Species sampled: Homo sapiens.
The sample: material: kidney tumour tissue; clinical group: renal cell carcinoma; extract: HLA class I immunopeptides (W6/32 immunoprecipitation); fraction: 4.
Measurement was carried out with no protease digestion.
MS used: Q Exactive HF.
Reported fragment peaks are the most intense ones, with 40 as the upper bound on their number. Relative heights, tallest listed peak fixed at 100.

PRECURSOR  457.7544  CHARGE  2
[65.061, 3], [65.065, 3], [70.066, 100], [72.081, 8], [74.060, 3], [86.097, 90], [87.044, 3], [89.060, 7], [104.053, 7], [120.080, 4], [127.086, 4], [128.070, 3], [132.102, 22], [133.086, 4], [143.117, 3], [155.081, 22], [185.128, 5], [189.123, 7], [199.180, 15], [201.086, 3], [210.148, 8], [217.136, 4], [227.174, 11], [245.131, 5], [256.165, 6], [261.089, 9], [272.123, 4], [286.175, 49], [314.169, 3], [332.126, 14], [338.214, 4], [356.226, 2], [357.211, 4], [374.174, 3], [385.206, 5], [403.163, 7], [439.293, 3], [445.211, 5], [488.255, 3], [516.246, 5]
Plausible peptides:
- LMEAAPGLL (possible, 60%)
- ILMEAAPGL (unlikely, 15%)
- another sequence or form (unlikely, 25%)
Precursor neutral mass: 913.494 Da
Marked peaks for the first candidate: 132.102 y1; 245.131 b2; 374.174 b3; 445.211 b4; 516.246 b5; 227.174 y2-18; 217.136 a2; 488.255 a5; 127.086 internal-PG-28; 155.081 internal-PG; 201.086 internal-EA; 261.089 internal-ME; 272.123 internal-EAA; 332.126 internal-MEA; 403.163 internal-MEAA; 70.066 immonium P; 86.097 immonium L/I; 104.053 immonium M